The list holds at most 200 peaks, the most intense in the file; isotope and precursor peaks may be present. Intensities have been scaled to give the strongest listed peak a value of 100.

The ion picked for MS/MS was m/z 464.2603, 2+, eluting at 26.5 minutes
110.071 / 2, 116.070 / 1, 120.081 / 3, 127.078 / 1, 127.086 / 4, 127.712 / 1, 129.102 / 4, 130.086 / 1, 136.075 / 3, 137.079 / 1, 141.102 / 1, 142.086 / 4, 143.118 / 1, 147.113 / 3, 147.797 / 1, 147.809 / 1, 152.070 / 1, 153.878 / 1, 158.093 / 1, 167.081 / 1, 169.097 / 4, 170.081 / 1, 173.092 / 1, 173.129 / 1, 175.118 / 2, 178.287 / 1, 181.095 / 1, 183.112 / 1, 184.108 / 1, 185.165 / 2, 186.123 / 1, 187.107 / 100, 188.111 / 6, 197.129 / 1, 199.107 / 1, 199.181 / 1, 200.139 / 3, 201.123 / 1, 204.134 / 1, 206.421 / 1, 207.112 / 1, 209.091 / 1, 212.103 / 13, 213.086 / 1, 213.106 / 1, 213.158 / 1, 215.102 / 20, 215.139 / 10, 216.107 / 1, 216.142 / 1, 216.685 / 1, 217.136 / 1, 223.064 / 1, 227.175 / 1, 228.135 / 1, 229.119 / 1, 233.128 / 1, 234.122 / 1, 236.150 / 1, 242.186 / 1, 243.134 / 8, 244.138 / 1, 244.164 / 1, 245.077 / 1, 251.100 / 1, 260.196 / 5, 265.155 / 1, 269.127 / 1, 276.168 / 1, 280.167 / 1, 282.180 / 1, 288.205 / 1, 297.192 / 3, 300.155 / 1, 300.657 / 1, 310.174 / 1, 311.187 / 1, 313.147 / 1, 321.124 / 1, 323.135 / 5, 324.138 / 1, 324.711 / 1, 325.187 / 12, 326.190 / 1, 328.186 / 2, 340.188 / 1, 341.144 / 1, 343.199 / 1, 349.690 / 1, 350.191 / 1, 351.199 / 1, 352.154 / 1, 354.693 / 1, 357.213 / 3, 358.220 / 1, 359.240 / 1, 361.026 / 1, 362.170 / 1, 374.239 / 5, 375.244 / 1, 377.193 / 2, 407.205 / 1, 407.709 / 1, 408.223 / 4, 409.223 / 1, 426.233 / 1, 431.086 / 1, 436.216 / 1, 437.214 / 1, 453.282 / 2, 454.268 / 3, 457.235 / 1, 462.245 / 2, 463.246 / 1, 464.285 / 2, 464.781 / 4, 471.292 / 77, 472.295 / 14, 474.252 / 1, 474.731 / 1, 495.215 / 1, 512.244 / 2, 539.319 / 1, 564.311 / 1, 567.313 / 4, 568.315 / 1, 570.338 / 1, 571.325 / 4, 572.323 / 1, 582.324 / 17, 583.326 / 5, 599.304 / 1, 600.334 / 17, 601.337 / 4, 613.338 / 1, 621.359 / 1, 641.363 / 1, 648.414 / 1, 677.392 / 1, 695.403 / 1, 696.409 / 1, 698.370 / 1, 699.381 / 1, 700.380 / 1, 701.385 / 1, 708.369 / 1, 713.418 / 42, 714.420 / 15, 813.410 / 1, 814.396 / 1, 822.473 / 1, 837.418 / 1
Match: DVIEPNIK [99%]
Modifications: none | Calculated monoisotopic mass: 926.5073 Da | Precursor error: -1.3 ppm | Order not fixed by the main ion series: D1-V2
Ions assigned:
129.10	y1-H2O
130.09	y1-NH3
147.11	y1
184.11	internal-PN-CO
185.17	internal-VI-CO
187.11	a2
188.11	a2 isotope
200.14	internal-NI-CO
212.10	internal-PN
213.11	internal-PN isotope
213.16	internal-VI
215.10	b2
215.14	internal-IE-CO
216.11	b2 isotope
216.14	internal-IE-CO isotope
228.14	internal-NI
236.15	y4²⁺
242.19	y2-H2O
243.13	internal-IE
244.14	internal-IE isotope
260.20	y2
310.17	b3-H2O
323.14	internal-EPN-H2O
324.14	internal-EPN-H2O isotope
325.19	internal-PNI
326.19	internal-PNI isotope
328.19	b3
340.19	internal-IEP
341.14	internal-EPN
357.21	y6²⁺
374.24	y3
375.24	y3 isotope
453.28	y4-H2O
454.27	y4-NH3
471.29	y4
472.30	y4 isotope
582.32	y5-H2O
583.33	y5-H2O isotope
600.33	y5
601.34	y5 isotope
695.40	y6-H2O
713.42	y6
714.42	y6 isotope

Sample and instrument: Cleaved with trypsin. Acquired on LTQ Orbitrap with HCD.